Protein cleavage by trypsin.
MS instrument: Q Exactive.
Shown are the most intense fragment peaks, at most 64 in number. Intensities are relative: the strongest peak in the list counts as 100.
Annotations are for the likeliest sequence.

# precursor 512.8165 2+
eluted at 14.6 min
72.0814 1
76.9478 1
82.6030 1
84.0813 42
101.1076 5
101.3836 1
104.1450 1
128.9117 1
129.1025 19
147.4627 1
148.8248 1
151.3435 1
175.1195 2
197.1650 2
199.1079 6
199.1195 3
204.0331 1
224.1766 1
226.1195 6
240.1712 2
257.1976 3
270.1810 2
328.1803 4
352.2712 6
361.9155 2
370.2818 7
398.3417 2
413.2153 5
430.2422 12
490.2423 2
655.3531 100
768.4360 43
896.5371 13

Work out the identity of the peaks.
{"y1": 175.1195, "y4": 430.2422, "y6": 655.3531, "y6 2+": 328.1803, "y7": 768.4360, "y8": 896.5371, "b2": 257.1976, "b3": 370.2818, "y4-NH3": 413.2153, "b2-NH3": 240.1712, "b3-H2O": 352.2712, "a1": 101.1076, "int(PQ)": 226.1195, "imm(K-NH3)": 84.0813}

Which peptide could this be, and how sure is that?
KKLPQPSAR [near certain]